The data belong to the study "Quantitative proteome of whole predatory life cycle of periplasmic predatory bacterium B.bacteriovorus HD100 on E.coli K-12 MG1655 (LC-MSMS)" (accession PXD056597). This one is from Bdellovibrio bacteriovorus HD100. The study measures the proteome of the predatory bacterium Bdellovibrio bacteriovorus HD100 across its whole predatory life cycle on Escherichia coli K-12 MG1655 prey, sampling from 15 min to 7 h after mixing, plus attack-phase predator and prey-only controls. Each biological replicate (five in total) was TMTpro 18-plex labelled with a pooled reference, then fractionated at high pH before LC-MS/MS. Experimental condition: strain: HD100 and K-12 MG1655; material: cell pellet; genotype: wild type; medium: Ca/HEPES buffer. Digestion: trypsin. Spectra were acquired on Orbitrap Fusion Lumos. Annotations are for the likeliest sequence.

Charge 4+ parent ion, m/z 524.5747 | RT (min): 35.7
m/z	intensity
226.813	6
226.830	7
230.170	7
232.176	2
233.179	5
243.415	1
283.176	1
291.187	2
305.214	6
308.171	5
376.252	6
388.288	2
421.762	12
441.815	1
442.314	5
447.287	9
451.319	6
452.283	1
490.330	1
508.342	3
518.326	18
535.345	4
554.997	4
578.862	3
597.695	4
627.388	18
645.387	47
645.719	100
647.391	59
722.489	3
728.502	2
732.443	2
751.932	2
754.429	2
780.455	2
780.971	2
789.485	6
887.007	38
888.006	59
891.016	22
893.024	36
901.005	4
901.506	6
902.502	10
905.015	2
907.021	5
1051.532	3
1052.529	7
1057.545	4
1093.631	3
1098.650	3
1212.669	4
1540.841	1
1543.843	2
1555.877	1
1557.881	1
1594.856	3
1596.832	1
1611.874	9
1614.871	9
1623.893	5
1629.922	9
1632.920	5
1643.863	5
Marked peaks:
451.319  y(1) +K[TMTpro]
442.314  y(2)^2 +K[TMTpro]
535.345  y(4)^2 +AD
578.862  y(5)^2 +S
627.388  y(6)^2 +P
789.485  y(9)^2 +PAR
376.252  b(1) +[TMTpro]-A
447.287  b(2) +A
518.326  b(3) +A
421.762  b(6)^2 +PAR
1212.669  b(10)
732.443  y(8)-17^2
780.971  y(9)-17^2
490.330  a(3)
305.214  intact tag
Peptide: [TMTpro]-AAAPARPSADK[TMTpro]K[TMTpro] [very strong, 99%]
Molecular formula: C74[13C]21H162N20[15N]6O25 | Monoisotopic mass: 2094.2731 Da | Share of listed intensity explained: 16% | Cleavages seen: 8 of 11 | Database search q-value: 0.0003 | Source protein: Methyl accepting chemotaxis protein (Bd1872, Q6MLY1)